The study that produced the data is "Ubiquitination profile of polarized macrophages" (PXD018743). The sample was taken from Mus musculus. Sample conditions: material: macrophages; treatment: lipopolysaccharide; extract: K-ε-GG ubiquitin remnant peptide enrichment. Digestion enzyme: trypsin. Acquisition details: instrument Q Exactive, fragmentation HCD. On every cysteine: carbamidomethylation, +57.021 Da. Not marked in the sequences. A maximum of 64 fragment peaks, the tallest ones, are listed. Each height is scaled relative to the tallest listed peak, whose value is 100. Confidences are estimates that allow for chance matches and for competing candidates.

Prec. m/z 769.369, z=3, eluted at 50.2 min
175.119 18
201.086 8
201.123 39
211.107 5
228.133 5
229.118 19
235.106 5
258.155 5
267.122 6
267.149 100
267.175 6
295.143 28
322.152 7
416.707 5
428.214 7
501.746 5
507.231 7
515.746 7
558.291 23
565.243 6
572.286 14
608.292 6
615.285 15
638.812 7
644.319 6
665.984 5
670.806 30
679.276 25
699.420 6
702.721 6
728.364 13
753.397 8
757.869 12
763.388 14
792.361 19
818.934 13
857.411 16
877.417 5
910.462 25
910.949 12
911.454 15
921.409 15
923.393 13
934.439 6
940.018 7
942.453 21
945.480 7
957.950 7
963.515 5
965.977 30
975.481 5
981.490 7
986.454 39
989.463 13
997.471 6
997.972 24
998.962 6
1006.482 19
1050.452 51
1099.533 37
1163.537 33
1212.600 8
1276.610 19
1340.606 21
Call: FFQK[GG]NNHLIEEINNEM[Oxidation]R 99%
Elemental formula: C99H152N30O32S; Calculated monoisotopic mass: 2305.0910 Da; Bond coverage: 11 of 16; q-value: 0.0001; Protein match: Protein mono-ADP-ribosyltransferase PARP14 (Parp14, Q2EMV9); Residues: 332-348; Organism: Mus musculus; Neutral mass: 2305.085 Da; Order not fixed by the main ion series: K4-H7, N14-E15
Peak annotations:
175.119 18 y1
201.086 8 none
201.123 39 none
211.107 5 none
228.133 5 internal IN
229.118 19 none
235.106 5 none
258.155 5 y2-CH4SO
267.122 6 none
267.149 100 a2
267.175 6 none
295.143 28 b2
322.152 7 y2
416.707 5 none
428.214 7 none
501.746 5 none
507.231 7 b7-NH3++
515.746 7 b7++
558.291 23 none
565.243 6 y4
572.286 14 b8++
608.292 6 internal K[GG]NNH
615.285 15 y5-CH4SO
638.812 7 y10++
644.319 6 none
665.984 5 none
670.806 30 none
679.276 25 y5
699.420 6 none
702.721 6 none
728.364 13 y6-CH4SO
753.397 8 none
757.869 12 b11++
763.388 14 none
792.361 19 y6
818.934 13 none
857.411 16 y7-CH4SO
877.417 5 none
910.462 25 none
910.949 12 none
911.454 15 none
921.409 15 y7
923.393 13 none
934.439 6 none
940.018 7 none
942.453 21 y14++
945.480 7 none
957.950 7 none
963.515 5 none
965.977 30 none
975.481 5 none
981.490 7 none
986.454 39 y8-CH4SO
989.463 13 none
997.471 6 y15-H2O++
997.972 24 y15-NH3++
998.962 6 none
1006.482 19 y15++
1050.452 51 y8
1099.533 37 y9-CH4SO
1163.537 33 y9
1212.600 8 none
1276.610 19 y10
1340.606 21 none